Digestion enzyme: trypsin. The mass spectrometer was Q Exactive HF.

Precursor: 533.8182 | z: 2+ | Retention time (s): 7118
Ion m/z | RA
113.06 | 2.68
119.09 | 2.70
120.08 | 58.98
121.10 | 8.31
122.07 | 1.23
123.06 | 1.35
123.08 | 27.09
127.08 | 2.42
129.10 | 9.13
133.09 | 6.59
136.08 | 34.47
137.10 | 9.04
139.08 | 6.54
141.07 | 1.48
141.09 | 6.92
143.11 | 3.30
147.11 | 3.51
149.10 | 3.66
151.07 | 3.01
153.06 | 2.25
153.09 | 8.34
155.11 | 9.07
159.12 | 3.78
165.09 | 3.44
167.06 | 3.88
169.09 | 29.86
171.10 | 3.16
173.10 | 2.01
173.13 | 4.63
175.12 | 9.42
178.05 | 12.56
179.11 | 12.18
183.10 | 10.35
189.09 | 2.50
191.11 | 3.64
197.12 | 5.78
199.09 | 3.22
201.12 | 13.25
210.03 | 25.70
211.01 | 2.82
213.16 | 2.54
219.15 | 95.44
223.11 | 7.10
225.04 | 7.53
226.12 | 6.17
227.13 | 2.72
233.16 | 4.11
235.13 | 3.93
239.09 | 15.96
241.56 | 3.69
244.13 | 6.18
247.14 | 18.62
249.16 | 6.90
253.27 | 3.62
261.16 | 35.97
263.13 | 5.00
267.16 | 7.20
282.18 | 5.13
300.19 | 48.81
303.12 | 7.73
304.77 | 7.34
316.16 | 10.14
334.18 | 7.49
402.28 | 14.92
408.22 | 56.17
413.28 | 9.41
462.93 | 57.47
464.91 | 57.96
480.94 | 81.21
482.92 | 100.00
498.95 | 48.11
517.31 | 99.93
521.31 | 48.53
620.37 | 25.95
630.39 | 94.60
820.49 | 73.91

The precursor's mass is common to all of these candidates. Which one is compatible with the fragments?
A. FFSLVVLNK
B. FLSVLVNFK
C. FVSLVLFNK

C, namely FVSLVLFNK. Count the b and y ions that match: 2 for A, 4 for B and 8 for C.

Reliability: 99%
Fragment ions: 219.15 a2, 820.49 y7, 120.08 Imm-F, 408.22 y3, 300.19 int VSL, 521.31 y4, 261.16 y2, 620.37 y5, 247.14 b2, 316.16 b3-H2O, 413.28 int SLVL, 129.10 y1-H2O, 334.18 b3, 244.13 y2-NH3, 147.11 y1